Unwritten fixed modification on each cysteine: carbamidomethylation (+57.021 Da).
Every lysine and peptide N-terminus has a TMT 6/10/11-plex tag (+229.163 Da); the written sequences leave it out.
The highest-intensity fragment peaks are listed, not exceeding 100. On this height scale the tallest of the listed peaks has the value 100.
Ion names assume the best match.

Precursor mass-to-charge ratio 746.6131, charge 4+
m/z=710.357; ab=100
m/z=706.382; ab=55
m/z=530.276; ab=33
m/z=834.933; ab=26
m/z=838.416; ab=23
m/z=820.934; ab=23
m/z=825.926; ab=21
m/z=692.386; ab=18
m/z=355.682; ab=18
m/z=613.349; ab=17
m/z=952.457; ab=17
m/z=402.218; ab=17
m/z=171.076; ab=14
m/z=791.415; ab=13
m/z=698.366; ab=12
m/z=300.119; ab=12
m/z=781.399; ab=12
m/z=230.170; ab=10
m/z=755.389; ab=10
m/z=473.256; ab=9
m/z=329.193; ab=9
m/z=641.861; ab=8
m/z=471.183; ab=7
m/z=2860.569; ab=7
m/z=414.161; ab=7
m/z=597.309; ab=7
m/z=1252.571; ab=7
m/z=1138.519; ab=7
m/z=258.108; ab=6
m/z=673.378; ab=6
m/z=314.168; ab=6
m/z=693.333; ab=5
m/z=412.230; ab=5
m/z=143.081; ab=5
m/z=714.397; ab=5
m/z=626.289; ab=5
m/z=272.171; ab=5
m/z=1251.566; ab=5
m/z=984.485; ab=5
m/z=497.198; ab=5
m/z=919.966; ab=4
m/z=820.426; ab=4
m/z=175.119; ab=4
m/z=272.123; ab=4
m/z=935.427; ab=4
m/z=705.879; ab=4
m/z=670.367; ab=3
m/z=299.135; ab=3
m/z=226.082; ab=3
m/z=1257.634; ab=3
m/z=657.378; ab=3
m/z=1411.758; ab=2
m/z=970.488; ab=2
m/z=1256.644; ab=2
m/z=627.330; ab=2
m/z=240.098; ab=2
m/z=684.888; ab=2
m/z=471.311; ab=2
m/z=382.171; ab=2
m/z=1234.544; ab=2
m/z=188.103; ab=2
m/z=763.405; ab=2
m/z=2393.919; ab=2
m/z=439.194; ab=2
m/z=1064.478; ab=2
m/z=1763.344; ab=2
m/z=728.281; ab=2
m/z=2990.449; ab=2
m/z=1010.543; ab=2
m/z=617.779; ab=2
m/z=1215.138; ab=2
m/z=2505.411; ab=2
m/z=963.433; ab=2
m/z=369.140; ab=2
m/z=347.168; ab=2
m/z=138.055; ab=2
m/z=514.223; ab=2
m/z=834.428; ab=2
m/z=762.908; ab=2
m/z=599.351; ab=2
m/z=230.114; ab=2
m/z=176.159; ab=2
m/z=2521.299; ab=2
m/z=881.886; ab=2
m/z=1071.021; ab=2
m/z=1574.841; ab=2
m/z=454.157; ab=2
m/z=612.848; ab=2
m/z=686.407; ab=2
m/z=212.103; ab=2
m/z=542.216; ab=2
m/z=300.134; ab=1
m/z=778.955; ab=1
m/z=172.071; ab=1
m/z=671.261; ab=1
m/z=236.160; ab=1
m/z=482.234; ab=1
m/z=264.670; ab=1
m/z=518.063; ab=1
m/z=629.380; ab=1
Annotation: y1 +R 175.119, y2 +P 272.171, y3 +G 329.193, b2 +GD 402.218, b3 +A 473.256, b4 +G 530.276, b5 +P 627.330, b6 +A 698.366, b7 +G 755.389, b9 2+ +P[Oxidation]K 613.349, b10 2+ +G 641.861, b11 +E 1411.758, b11 2+ 706.382, b12 2+ +P[Oxidation] 762.908, b13 2+ +G 791.415, b14 2+ +S 834.933, b16 2+ +P[Oxidation]G 919.966, b17 2+ +E 984.485, y4-CH4SO 412.230, y6-CH4SO 597.309, y7-CH4SO 710.357, y8-CH4SO 781.399, y9-CH4SO 838.416, y10-CH4SO 952.457, y12-CH4SO 1138.519, y13-CH4SO 1251.566, b14-H2O 2+ 825.926, a6 670.367, int(P[Oxidation]GS-H2O) 240.098, int(P[Oxidation]GS) 258.108, int(P[Oxidation]GQ) 299.135, int(GEP[Oxidation]) 300.119, int(P[Oxidation]GEN) 414.161, int(P[Oxidation]GENG) 471.183, int(P[Oxidation]GENGA) 542.216, int(P[Oxidation]KGE) 657.378, intact tag 230.170, b12 2+ M+1 763.405, y13-CH4SO M+1 1252.571
Putative IDs:
#1 GDAGPAGP[Oxidation]KGEP[Oxidation]GSP[Oxidation]GENGAP[Oxidation]GQM[Oxidation]GPR (moderate)
Precursor neutral mass: 2982.423 Da

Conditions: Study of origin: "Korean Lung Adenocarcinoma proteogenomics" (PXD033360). The specimen is from Homo sapiens. Recorded for this sample: material: lung tissue; clinical group: never-smoker lung adenocarcinoma without EGFR or ALK alteration; extract: tryptic peptides, high-pH reversed-phase fraction, global proteome; fraction: 1. Digestion of the proteins employed trypsin. Which instrument and fragmentation? Q Exactive and HCD.